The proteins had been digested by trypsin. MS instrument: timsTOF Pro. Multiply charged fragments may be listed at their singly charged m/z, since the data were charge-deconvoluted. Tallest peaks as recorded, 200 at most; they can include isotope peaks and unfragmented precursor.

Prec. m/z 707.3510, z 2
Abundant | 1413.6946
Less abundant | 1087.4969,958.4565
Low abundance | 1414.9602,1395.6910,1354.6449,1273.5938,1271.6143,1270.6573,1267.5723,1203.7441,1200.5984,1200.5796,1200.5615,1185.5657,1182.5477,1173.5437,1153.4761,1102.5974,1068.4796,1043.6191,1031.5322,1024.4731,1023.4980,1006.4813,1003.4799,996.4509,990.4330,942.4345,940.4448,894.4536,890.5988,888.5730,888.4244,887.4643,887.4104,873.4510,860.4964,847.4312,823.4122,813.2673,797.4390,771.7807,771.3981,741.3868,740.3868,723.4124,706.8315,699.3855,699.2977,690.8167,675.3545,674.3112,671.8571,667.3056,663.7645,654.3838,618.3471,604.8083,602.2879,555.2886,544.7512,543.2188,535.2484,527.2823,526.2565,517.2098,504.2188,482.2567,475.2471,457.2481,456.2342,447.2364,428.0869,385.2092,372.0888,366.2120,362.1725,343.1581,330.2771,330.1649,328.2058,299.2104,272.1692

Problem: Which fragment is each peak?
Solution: 385.2092 = int. AALE, 526.2565 = y4, 527.2823 = b6, 535.2484 = y8-H2O 2+, 674.3112 = b7, 675.3545 = parent-CH4SO 2+, 740.3868 = y5, 887.4104 = y6, 894.4536 = y7-CH4SO, 940.4448 = y7-H2O, 958.4565 = y7, 1003.4799 = b9, 1023.4980 = y8-CH4SO, 1087.4969 = y8, 1182.5477 = y9-H2O, 1200.5796 = y9, 1267.5723 = b11, 1271.6143 = y10, 1413.6946 = parent

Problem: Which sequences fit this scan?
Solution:
1. AAALEAM(+15.99)K(+86.04)DYTK (prob. 90%)

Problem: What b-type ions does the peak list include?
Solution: b6, b7, b9 and b11.

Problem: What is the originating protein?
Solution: Stress-induced-phosphoprotein 1 (Stip1, Q60864), residues 435 to 446.